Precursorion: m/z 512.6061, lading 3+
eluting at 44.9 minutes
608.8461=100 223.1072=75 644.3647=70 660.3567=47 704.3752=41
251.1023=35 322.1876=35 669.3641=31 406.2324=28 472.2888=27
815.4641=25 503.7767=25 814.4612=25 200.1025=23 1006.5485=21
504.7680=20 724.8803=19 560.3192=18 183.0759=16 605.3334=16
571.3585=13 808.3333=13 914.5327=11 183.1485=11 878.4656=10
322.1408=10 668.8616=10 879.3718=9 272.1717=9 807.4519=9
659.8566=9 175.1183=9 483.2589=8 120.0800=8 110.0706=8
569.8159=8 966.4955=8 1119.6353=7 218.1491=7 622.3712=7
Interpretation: AQQASHVGWVTVPR, probability 0.90
Elemental formula: C68H106N22O19; Error: -2.6 ppm; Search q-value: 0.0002
Explained peaks: 175.1183 -> y1, 272.1717 -> y2, 472.2888 -> y4, 571.3585 -> y5, 814.4612 -> y7, 668.8616 -> y12 2+, 200.1025 -> b2, 659.8566 -> y12-H2O 2+, 660.3567 -> y12-NH3 2+, 183.0759 -> b2-NH3, 110.0706 -> immonium H, 815.4641 -> y7 isotope

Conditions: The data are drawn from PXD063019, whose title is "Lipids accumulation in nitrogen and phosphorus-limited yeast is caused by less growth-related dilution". Species listed for the study: Yarrowia lipolytica and Rhodotorula toruloides. Sample details: strain: IFO0880; material: cells; method: label-free data-dependent acquisition, Orbitrap Fusion Lumos. The digesting enzyme was trypsin. These are HCD spectra.